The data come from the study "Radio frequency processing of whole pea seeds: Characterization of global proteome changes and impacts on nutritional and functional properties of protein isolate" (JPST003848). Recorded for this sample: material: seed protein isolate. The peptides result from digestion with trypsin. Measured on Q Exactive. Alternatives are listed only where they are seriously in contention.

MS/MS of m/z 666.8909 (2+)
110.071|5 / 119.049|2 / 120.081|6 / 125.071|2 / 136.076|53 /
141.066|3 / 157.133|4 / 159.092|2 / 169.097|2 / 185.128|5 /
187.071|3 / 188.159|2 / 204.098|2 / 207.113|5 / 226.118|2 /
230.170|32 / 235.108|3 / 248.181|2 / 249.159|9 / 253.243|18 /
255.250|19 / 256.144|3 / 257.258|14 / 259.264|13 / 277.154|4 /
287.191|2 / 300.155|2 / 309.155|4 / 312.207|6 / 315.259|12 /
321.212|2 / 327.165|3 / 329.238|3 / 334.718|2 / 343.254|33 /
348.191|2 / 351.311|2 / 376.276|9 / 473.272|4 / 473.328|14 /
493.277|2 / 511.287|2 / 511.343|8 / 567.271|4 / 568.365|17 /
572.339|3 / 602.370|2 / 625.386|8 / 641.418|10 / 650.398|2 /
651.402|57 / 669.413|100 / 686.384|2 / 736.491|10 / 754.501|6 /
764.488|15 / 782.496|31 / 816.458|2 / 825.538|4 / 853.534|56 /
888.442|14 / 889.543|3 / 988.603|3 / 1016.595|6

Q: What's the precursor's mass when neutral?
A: First m/z − 1.00728, then × 2: 1331.767 Da.

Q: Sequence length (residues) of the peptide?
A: 11 amino acid residues.

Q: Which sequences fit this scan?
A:
1. [TMT6plex]-LPAGTIAYLAN [99%]

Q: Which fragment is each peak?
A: y2 +AN (204.098), b1 +[TMT6plex]-L (343.254), b3 +PA (511.343), b4 +G (568.365), b5 +T (669.413), b6 +I (782.496), b7 +A (853.534), b8 +Y (1016.595), y2-NH3 (187.071), y3-NH3 (300.155), b5-H2O (651.402), b6-H2O (764.488), a1 (315.259), a5 (641.418), a6 (754.501), a7 (825.538), a8 (988.603), internal IA-CO (157.133), internal PA (169.097), internal IA (185.128), internal AY-CO (207.113), internal PAG (226.118), internal AY (235.108), internal YL-CO (249.159), internal YL (277.154), internal PAGT (327.165), internal IAY (348.191), internal PAGTIA (511.287), Imm-Y (136.076), cleaved tag (230.170)

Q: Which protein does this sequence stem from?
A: Cupin type-1 domain-containing protein (KIW84_033460, A0A9D5B356, Pisum sativum), residues 123 to 133 (shared; other genes: 8).

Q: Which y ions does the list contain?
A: y2.